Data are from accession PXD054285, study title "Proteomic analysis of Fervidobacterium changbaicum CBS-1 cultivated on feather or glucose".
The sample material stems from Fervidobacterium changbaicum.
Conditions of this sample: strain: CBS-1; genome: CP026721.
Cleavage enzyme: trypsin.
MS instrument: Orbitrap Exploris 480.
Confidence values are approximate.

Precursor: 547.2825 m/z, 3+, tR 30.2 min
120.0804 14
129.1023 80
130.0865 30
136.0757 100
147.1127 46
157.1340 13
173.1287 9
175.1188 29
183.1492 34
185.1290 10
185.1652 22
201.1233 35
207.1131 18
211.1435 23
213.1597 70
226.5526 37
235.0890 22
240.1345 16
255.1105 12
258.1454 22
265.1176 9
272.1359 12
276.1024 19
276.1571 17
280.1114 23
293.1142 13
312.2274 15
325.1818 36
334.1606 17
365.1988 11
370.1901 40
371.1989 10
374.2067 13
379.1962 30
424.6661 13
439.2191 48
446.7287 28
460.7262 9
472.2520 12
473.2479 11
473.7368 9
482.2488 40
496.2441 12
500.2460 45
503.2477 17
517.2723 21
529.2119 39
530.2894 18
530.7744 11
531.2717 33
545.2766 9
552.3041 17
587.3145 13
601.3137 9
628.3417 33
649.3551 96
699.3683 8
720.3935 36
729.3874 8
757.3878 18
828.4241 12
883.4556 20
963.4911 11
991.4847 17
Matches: {"DRVEKEYAPIYEK": "99%"}
PTMs: none; Formula: C74H114N18O24; Monoisotopic mass: 1638.8253 Da; Precursor mass error: +0.2 ppm; Intensity explained: 59%; Protein: Aldo/keto reductase (CBS1_02535, A0ABX5QQV1); Residues: 185-197; Taxon: Fervidobacterium changbaicum
Explained peaks:
147.1127 y1
276.1571 y2
439.2191 y3
552.3041 y4
649.3551 y5
325.1818 y5 2+
720.3935 y6
883.4556 y7
272.1359 b2
500.2460 b4
628.3417 b5
757.3878 b6
379.1962 b6 2+
460.7262 b7 2+
991.4847 b8
496.2441 b8 2+
601.3137 b10 2+
129.1023 y1-H2O
130.0865 y1-NH3
258.1454 y2-H2O
255.1105 b2-NH3
370.1901 b6-H2O 2+
472.2520 a4
729.3874 a6
963.4911 a8
183.1492 PI-CO internal
211.1435 PI internal
265.1176 EY-CO internal
293.1142 EY internal
374.2067 PIY internal
503.2477 PIYE internal
136.0757 imm(Y)